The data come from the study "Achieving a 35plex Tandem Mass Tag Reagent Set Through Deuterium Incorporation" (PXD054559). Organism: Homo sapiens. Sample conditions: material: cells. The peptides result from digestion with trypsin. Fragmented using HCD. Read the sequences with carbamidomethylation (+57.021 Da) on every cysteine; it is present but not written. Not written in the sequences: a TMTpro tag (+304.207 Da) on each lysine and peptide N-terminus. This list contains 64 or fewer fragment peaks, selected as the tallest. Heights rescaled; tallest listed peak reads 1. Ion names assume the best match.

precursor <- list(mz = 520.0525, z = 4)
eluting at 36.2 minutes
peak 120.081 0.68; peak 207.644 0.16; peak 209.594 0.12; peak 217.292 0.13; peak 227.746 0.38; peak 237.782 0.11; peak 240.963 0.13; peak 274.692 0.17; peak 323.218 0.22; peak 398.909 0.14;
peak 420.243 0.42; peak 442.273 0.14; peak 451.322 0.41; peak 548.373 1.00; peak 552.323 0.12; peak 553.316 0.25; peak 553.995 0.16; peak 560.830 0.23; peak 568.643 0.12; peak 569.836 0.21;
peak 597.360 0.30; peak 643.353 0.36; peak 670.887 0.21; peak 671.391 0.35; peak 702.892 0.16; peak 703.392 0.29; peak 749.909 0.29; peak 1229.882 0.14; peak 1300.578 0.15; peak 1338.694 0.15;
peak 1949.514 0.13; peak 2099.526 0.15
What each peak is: y1 +K 451.322, y2 +P 548.373, y2²⁺ 274.692, y3²⁺ +P 323.218, b1 +H 442.273, b3 +TQ 671.391, b7²⁺ 569.836, b8²⁺ +M[Oxidation] 643.353, b7-H2O²⁺ 560.830, F immonium 120.081
Match: HTQIRPTM[Oxidation]FPPK
Certainty: confident
Modified residues: oxidation on M8; Calculated monoisotopic mass: 2076.1799 Da; Explained intensity: 47%; Source protein: RNA cytosine C(5)-methyltransferase NSUN2 (NSUN2, Q08J23); Protein's organism: Homo sapiens; Order taken from the database: T2-Q3, I4-T7